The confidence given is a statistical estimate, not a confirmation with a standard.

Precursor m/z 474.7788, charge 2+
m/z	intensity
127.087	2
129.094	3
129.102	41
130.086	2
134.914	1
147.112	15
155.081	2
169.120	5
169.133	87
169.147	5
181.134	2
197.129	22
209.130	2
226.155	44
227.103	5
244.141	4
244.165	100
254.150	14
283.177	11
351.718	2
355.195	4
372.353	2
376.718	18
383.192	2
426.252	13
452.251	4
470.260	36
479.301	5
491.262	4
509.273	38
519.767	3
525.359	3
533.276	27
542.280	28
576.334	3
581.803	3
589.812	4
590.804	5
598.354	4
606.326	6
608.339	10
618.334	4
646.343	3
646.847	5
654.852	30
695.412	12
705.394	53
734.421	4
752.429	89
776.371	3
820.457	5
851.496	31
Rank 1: PVGPKPEPK (prob. 99%)
Modifications: none
Molecular formula: C44H73N11O12
Precursor mass error: -1.0 ppm
Matched intensity: 75%
Taxon: Homo sapiens
Annotation: int GP-28 = 127.09 | y1-18 = 129.10 | y1-17 = 130.09 | y1 = 147.11 | int GP = 155.08 | a2 = 169.13 | b2 = 197.13 | a3 = 226.16 | int PE = 227.10 | y2 = 244.17 | b3 = 254.15 | int GPK = 283.18 | y3-18 = 355.20 | y7^2 = 376.72 | y8^2 = 426.25 | y4-18 = 452.25 | y4 = 470.26 | b5 = 479.30 | y5 = 598.35 | y6 = 695.41 | b7 = 705.39 | y7-18 = 734.42 | y7 = 752.43 | y8 = 851.50

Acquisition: Material from Homo sapiens was analysed. The fragments were produced by HCD.